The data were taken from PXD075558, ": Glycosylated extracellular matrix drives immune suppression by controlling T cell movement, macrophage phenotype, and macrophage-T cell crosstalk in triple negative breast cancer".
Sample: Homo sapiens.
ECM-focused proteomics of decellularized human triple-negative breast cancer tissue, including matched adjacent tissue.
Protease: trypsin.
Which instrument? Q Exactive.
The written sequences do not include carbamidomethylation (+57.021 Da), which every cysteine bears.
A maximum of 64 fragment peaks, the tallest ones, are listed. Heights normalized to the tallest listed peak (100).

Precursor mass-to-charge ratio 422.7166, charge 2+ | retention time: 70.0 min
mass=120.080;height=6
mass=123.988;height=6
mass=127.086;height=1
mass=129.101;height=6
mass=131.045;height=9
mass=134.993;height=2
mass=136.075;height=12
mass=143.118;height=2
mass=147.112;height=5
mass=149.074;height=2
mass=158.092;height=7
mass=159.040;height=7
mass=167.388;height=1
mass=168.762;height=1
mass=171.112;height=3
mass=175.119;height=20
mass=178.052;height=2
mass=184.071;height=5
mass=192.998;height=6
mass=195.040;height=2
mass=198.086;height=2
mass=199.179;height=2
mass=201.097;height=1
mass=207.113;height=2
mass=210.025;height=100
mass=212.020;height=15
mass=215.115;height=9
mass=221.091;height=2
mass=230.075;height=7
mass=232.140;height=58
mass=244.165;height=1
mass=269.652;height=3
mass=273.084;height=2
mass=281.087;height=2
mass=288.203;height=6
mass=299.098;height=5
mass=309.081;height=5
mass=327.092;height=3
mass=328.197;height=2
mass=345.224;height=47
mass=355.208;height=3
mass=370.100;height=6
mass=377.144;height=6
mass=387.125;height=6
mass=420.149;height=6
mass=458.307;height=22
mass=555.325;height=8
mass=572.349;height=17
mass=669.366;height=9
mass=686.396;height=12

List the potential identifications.
1. (carb)-DNNLLGR (90%)

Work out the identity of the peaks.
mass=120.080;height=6 unknown
mass=123.988;height=6 unknown
mass=127.086;height=1 unknown
mass=129.101;height=6 unknown
mass=131.045;height=9 a1
mass=134.993;height=2 unknown
mass=136.075;height=12 unknown
mass=143.118;height=2 internal LG-CO
mass=147.112;height=5 unknown
mass=149.074;height=2 unknown
mass=158.092;height=7 y1-NH3
mass=159.040;height=7 b1
mass=167.388;height=1 unknown
mass=168.762;height=1 unknown
mass=171.112;height=3 internal LG
mass=175.119;height=20 y1
mass=178.052;height=2 unknown
mass=184.071;height=5 unknown
mass=192.998;height=6 unknown
mass=195.040;height=2 unknown
mass=198.086;height=2 unknown
mass=199.179;height=2 unknown
mass=201.097;height=1 unknown
mass=207.113;height=2 unknown
mass=210.025;height=100 unknown
mass=212.020;height=15 unknown
mass=215.115;height=9 y2-NH3
mass=221.091;height=2 unknown
mass=230.075;height=7 unknown
mass=232.140;height=58 y2
mass=244.165;height=1 unknown
mass=269.652;height=3 unknown
mass=273.084;height=2 b2
mass=281.087;height=2 unknown
mass=288.203;height=6 unknown
mass=299.098;height=5 unknown
mass=309.081;height=5 unknown
mass=327.092;height=3 unknown
mass=328.197;height=2 y3-NH3
mass=345.224;height=47 y3
mass=355.208;height=3 unknown
mass=370.100;height=6 b3-NH3
mass=377.144;height=6 unknown
mass=387.125;height=6 b3
mass=420.149;height=6 unknown
mass=458.307;height=22 y4
mass=555.325;height=8 y5-NH3
mass=572.349;height=17 y5
mass=669.366;height=9 y6-NH3
mass=686.396;height=12 y6

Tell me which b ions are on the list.
b1, b2 and b3.

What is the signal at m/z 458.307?
The peak at m/z 458.307 comes from y4, that is, the last 4 residues (LLGR), charge 1+.